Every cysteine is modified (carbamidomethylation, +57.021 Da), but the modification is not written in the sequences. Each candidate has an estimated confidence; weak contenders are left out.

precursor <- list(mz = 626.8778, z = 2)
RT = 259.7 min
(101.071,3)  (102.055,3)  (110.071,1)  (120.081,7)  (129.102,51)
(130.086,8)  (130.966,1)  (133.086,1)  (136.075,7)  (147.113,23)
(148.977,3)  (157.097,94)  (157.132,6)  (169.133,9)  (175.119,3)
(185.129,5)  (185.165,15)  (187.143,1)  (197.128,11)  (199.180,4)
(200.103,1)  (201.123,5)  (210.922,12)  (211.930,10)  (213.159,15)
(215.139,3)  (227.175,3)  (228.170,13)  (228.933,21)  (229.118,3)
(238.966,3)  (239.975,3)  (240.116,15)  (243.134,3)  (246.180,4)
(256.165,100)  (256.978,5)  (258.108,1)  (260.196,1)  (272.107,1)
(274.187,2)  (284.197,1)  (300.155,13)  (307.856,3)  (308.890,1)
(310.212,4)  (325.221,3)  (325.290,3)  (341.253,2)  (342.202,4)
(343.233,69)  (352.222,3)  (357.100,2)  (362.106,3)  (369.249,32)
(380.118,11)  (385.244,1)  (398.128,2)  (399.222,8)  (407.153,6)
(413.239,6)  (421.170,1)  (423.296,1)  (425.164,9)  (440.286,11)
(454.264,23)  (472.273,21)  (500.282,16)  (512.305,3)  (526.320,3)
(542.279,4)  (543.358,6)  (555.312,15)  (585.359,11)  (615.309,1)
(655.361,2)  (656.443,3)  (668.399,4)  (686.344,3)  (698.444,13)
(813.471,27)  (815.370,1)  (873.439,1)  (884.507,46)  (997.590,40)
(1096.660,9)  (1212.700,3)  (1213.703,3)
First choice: (carb)-LVLADLLEPVK
P(correct): 99%
Theoretical neutral mass: 1251.7438 Da | Bond coverage: 10 of 10 | Taxon: Homo sapiens | Neutral mass: 1251.741 Da | Stretches of unproven order: none
Matched peaks: {"y1": 147.113, "y2": 246.180, "y3": 343.233, "y4": 472.273, "y5": 585.359, "y6": 698.444, "y7": 813.471, "y8": 884.507, "y9": 997.590, "y10": 1096.660, "b1": 157.097, "b2": 256.165, "b3": 369.249, "b4": 440.286, "b5": 555.312, "b6": 668.399, "y1-NH3": 130.086, "y3-H2O": 325.221, "y4-H2O": 454.264, "a1": 129.102, "a2": 228.170, "a3": 341.253, "int. LA-CO": 157.132, "int. PV-CO": 169.133, "int. LA": 185.129, "int. VL-CO": 185.165, "int. PV": 197.128, "int. LL-CO": 199.180, "int. DL-CO": 201.123, "int. VL": 213.159, "int. LE-CO": 215.139, "int. LL": 227.175, "int. DL": 229.118, "int. LE": 243.134, "int. VLA": 284.197, "int. LAD": 300.155, "int. DLL": 342.202, "int. VLAD": 399.222, "int. LADL": 413.239, "E immonium": 102.055}

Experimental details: Sample origin: Homo sapiens. Digest: trypsin. Tandem mass spectra were obtained by HCD.